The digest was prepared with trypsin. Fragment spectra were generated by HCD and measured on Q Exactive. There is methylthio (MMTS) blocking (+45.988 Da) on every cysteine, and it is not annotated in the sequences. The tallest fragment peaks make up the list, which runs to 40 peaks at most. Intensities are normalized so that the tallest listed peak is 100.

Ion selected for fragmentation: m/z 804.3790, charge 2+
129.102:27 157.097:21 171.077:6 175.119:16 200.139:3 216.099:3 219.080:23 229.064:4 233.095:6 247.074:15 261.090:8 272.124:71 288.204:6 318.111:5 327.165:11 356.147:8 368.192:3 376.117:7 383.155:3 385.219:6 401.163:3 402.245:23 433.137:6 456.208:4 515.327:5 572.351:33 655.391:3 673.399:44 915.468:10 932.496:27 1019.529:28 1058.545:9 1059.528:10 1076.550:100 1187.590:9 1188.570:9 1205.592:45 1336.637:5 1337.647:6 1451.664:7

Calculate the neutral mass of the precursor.
The calculation (m/z − 1.00728) × 2 returns 1606.743 Da.

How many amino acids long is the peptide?
Residues: 15.

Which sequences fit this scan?
  GVDMEGSQMTGINLR (prob. 99%)

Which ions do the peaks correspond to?
175.119 is y1, 288.204 is y2, 402.245 is y3, 515.327 is y4, 572.351 is y5, 673.399 is y6, 932.496 is y8, 1019.529 is y9, 1076.550 is y10, 1205.592 is y11, 1336.637 is y12, 1451.664 is y13, 157.097 is b2, 272.124 is b3, 385.219 is y3-NH3, 655.391 is y6-H2O, 915.468 is y8-NH3, 1058.545 is y10-H2O, 1059.528 is y10-NH3, 1187.590 is y11-H2O, 1188.570 is y11-NH3, 129.102 is a2, 216.099 is internal-SQ, 219.080 is internal-DM-CO, 233.095 is internal-MT, 247.074 is internal-DM, 261.090 is internal-ME, 318.111 is internal-MEG, 376.117 is internal-DME, 433.137 is internal-DMEG, 1337.647 is y12 M+1

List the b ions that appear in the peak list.
b2 and b3.

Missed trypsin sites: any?
Zero.